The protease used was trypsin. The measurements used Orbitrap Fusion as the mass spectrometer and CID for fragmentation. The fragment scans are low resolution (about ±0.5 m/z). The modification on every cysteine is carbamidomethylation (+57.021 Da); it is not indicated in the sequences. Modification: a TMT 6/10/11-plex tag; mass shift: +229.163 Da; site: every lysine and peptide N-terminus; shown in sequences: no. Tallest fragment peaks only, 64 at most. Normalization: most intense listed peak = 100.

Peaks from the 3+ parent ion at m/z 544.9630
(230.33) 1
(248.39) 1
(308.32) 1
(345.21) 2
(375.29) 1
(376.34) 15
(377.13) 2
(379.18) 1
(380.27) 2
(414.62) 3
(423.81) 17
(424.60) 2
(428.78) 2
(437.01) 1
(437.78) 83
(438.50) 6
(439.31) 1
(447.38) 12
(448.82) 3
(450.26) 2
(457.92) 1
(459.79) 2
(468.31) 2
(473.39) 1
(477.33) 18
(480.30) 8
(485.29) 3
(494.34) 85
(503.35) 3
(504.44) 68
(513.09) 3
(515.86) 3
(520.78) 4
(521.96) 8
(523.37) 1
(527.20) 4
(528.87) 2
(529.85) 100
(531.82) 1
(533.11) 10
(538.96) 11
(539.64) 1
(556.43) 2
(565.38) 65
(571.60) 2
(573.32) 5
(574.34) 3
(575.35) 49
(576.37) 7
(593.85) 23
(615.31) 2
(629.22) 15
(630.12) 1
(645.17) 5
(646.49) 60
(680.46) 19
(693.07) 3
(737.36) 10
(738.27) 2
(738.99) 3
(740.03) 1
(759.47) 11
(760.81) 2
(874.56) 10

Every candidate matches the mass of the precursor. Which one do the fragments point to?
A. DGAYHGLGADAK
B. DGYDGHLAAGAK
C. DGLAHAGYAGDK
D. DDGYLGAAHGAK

It's B: DGYDGHLAAGAK.

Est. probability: 99%
Ions assigned:
mz,ion
376.34,y1
437.78,b6^2
447.38,y2
448.82,y7^2
477.33,y8^2
485.29,b7-H2O^2
494.34,b7^2
504.44,y3
520.78,b8-H2O^2
529.85,b8^2
538.96,p-H2O^3
565.38,b3 or b9^2
575.35,y4
576.37,y4 iso1
593.85,b10^2
629.22,b11^2
645.17,y11^2
646.49,y5
680.46,b4
737.36,b5
738.27,b5 iso1
759.47,y6
874.56,b6